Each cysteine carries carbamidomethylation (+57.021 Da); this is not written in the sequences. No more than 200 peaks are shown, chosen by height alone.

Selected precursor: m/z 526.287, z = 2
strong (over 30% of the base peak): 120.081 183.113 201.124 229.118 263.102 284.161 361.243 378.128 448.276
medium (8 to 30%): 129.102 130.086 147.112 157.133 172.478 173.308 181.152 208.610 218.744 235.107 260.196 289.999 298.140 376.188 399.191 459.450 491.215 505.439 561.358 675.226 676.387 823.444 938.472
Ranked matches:
* LDFDLSTLK, probability 99%
Mods: none
Matched intensity: 73%
Bonds covered: 8 of 8
Protein: DNA topoisomerase (traE, B1VJ64)
Protein positions: 461-469
Taxon: Proteus mirabilis
Precursor neutral mass: 1050.559 Da
Residues the ladder does not order: none
Explained peaks:
| m/z | ion |
|---|---|
| 120.081 | immonium F |
| 129.102 | y1-H2O+ |
| 130.086 | y1-NH3+ |
| 147.112 | y1+ |
| 201.124 | a2+ |
| 229.118 | b2+ |
| 235.107 | internal DF-CO |
| 260.196 | y2+ |
| 263.102 | internal DF |
| 361.243 | y3+ |
| 376.188 | b3+ |
| 378.128 | internal DFD |
| 448.276 | y4+ |
| 491.215 | b4+ |
| 561.358 | y5+ |
| 676.387 | y6+ |
| 823.444 | y7+ |
| 938.472 | y8+ |

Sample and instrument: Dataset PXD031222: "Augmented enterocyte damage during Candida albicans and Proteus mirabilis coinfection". Organisms in this study: Candida albicans and Proteus mirabilis HI4320. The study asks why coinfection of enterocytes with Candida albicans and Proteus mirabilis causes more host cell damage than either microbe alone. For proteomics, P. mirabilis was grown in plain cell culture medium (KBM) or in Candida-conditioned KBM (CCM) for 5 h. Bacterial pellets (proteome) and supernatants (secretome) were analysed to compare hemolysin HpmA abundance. Sample conditions: strain: HI4320; medium: KBM cell culture medium; treatment: none (unconditioned medium); time: 5 h. Protease: trypsin. Source instrument: Q Exactive HF.